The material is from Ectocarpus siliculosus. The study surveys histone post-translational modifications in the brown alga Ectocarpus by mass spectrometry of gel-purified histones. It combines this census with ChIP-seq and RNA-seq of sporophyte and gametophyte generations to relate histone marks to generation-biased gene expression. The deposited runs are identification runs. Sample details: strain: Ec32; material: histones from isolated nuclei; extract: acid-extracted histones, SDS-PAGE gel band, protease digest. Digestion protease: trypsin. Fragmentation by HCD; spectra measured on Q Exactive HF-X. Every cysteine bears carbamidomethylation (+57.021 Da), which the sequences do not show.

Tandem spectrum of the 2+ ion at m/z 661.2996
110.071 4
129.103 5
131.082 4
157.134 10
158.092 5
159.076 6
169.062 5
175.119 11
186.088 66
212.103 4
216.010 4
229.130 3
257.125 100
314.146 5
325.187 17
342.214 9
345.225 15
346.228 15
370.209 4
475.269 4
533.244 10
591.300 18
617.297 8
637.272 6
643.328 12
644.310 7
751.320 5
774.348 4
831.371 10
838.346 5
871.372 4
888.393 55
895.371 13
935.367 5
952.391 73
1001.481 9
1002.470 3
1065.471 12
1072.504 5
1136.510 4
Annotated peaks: a2 158.092 | b2-NH3 169.062 | y1 175.119 | b2 186.088 | a3 229.130 | b3 257.125 | a4 342.214 | b4 370.209 | y10++ 533.244 | y5 637.272 | y6 751.320 | y7-CH4SO 774.348 | y8-CH4SO 831.371 | y7 838.346 | y9-CH4SO 888.393 | y8 895.371 | y9-NH3 935.367 | y9 952.391 | y10-CH4SO 1001.481 | y10 1065.471 | y11 1136.510
Ranked matches:
#1 ANAIGGSNSNNM[+15.9949]R [0.99]
Modifications: oxidation on M12
Calculated mass: 1320.5841 Da
Precursor mass error: +0.4 ppm
Intensity explained: 74%
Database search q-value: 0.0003
Organism: Ectocarpus siliculosus
Precursor neutral mass: 1320.585 Da
Order not fixed by the main ion series: A1-N2, S9-M12